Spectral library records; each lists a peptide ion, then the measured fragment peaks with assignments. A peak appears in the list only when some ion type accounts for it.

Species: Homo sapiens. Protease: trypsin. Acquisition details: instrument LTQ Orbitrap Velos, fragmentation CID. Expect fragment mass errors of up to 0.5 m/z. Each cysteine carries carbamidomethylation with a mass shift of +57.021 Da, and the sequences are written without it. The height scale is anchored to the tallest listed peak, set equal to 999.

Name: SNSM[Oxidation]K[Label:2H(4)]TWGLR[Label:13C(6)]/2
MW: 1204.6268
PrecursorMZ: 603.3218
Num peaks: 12
294.3 645 y2
351.3 103 y3
551.3 76 b5-NH3
568.2 163 b5
620.4 74 y5-H2O
669.4 191 b6
855.3 91 b7
884.4 208 a8
912.3 999 b8
913.4 374 b8 iso1
917.7 178 y7
1025.5 90 b9
Posterior probability: 0.95

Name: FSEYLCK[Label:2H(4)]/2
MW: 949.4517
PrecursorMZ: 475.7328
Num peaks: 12
207.1 208 a2
217.1 151 b2-H2O
235.1 235 b2
311.2 114 y2
424.2 238 y3
509.2 100 b4-H2O
587.3 597 y4
588.3 201 y4 iso1
716.3 999 y5
717.3 516 y5 iso1
803.3 602 y6
804.3 263 y6 iso1
Posterior probability: 0.99